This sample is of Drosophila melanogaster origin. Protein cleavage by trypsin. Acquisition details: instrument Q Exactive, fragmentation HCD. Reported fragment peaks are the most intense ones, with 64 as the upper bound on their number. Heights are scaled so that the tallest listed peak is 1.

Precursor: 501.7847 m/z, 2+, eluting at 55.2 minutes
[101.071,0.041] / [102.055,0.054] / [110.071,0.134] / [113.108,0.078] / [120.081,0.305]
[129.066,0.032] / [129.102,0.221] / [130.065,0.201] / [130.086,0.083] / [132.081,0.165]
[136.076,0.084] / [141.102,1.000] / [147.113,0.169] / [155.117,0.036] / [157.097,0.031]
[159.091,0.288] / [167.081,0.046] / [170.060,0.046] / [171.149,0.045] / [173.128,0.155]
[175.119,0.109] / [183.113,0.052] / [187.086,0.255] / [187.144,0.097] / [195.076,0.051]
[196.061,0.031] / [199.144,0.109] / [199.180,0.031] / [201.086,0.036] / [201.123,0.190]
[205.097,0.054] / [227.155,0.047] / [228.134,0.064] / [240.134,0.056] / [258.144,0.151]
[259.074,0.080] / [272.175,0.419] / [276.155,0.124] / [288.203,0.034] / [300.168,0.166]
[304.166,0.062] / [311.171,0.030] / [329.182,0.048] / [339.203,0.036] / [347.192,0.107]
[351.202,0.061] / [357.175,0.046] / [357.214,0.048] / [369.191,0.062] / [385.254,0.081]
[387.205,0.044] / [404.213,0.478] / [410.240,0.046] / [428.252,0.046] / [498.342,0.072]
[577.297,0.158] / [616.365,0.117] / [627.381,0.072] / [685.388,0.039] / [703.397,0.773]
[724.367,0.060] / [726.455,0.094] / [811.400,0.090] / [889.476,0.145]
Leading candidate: LWSLVGAEK (prob. 99%)
Elemental formula: C47H75N11O13 | Error: +0.3 ppm | Matched intensity: 45% | Bond coverage: 7 of 8 | Protein match: Large ribosomal subunit protein uL15 (RpL27A, P41092) | Protein positions: 79-87 | Organism: Drosophila melanogaster | Precursor neutral mass: 1001.555 Da | Residues the ladder does not order: L4-V5
Identified fragments:
imm. E 102.055
y1-H2O 129.102
y1-NH3 130.086
y1 147.113
imm. W 159.091
internal VGA 228.134
y2-H2O 258.144
a2 272.175
y2 276.155
b2 300.168
y3-H2O 329.182
y3 347.192
internal VGAE 357.175
internal SLVG 357.214
b3-H2O 369.191
b3 387.205
y4 404.213
y6 616.365
y7-H2O 685.388
y7 703.397
y8 889.476